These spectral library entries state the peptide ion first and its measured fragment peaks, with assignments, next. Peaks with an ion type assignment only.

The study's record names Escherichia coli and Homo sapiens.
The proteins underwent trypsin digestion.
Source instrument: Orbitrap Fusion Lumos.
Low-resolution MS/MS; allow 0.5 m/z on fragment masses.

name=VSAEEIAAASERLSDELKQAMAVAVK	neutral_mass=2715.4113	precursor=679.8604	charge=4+
86.1   523 "immonium L/I"
129.1   669 "y1-H2O+"
147.1   365 "y1+"
159.0   1000 "a2+ or y3++"
169.1   403 "b2-H2O+"
187.1   533 "b2+"
240.1   355 "b3-H2O+"
246.2   239 "y2+"
317.2   198 "y3+"
359.2   99 "a4+"
399.1   130 "y4-NH3+"
416.4   136 "y4+"
473.3   207 "y9++"
487.3   142 "y5+"
618.2   146 "y6+"
673.3   186 "y19+++"
689.4   296 "y7+"
690.5   128 "y7+ iso1"
696.7   459 "y20+++"
734.6   381 "y21+++"
800.4   117 "y8-NH3+"
817.4   375 "y8+"
818.4   161 "y8+ iso1"
1009.0   158 "y19++"
1044.8   579 "y20++"
Probability: 0.99

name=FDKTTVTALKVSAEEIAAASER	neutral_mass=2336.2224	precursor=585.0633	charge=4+
86.1   1000 "immonium L/I"
120.1   113 "immonium F"
157.1   61 "y1-H2O+"
175.1   216 "y1+"
304.2   61 "y2+"
391.2   312 "y3+ or b3+"
431.2   119 "b12+++"
462.2   643 "y4+"
463.2   180 "y4+ iso1"
515.3   104 "y5-H2O+"
533.3   986 "y5+"
534.2   322 "y5+ iso1"
604.3   962 "y6+"
605.3   337 "y6+ iso1"
646.3   65 "b12++"
674.3   67 "b6-H2O+"
692.4   159 "b6+"
693.4   74 "b6+ iso1"
717.3   99 "y7+"
746.4   112 "b14++"
Probability: 0.99

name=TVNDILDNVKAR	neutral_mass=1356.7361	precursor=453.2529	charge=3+
86.2   290 "immonium L/I"
101.1   109 "b2++"
173.1   1000 "a2+"
175.2   92 "y1+"
183.2   25 "b2-H2O+"
201.2   228 "b2+"
246.1   59 "y2+"
294.2   25 "y5++"
298.1   39 "b3-NH3+"
315.1   30 "b3+"
351.7   39 "y6++"
374.2   86 "y3+"
375.2   31 "y3+ iso1"
408.2   104 "y7++"
473.3   43 "y4+"
579.3   30 "y10++"
587.4   165 "y5+"
588.4   59 "y5+ iso1"
702.4   271 "y6+"
703.4   118 "y6+ iso1"
798.5   28 "y7-NH3+"
815.5   277 "y7+"
816.5   127 "y7+ iso1"
928.5   34 "y8+"
929.5   21 "y8+ iso1"
Probability: 0.99